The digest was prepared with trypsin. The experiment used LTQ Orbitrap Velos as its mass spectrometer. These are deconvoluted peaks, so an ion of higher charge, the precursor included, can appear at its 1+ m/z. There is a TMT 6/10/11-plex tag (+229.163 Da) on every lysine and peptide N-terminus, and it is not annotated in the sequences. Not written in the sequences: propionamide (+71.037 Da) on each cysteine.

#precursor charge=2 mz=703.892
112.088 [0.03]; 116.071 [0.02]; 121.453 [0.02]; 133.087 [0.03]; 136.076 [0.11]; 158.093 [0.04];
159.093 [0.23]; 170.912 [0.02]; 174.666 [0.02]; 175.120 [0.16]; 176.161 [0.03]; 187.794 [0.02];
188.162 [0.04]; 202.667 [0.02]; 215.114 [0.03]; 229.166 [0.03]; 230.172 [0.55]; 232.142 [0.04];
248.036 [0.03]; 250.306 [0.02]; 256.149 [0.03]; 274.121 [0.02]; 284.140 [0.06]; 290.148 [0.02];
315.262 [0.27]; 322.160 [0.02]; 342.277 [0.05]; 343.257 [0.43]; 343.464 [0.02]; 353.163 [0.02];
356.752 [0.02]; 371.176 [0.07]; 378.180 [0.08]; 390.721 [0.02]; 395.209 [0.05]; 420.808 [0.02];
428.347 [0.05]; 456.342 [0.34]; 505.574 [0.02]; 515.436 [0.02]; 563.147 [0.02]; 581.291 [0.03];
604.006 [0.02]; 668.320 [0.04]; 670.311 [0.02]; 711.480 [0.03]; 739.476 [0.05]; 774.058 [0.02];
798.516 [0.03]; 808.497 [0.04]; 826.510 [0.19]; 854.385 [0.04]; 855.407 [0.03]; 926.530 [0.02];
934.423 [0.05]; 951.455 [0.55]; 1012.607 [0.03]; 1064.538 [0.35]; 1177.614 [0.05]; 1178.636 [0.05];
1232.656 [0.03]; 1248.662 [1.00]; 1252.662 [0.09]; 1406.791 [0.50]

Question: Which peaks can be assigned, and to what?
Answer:
y7	951.455
whole tag	230.172
precursor	1406.791
b1	343.257
y8	1064.538
b2	456.342
a1	315.262
imm. W	159.093
b5	826.510
y1	175.120
imm. Y	136.076
y3-17	378.180
internal PWS	371.176
internal PW	284.140
y7-17	934.423
a2	428.347
b4	739.476
y3	395.209
y5	668.320
y2	232.142
y1-17	158.093
b5-18	808.497
y2-17	215.114
imm. R-17	112.088
y4	581.291
a4	711.480
a5	798.516
internal WS	274.121
internal PWS-18	353.163

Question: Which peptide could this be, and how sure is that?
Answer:
1. ILPWSWYGR | 99%

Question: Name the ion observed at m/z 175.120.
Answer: The ion y1 accounts for m/z 175.120: the last residue (R), charge 1+.

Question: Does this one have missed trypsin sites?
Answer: The peptide contains none.

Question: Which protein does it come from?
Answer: EGF-like repeat and discoidin I-like domain-containing protein 3 (Edil3, O35474), residues 458 to 466.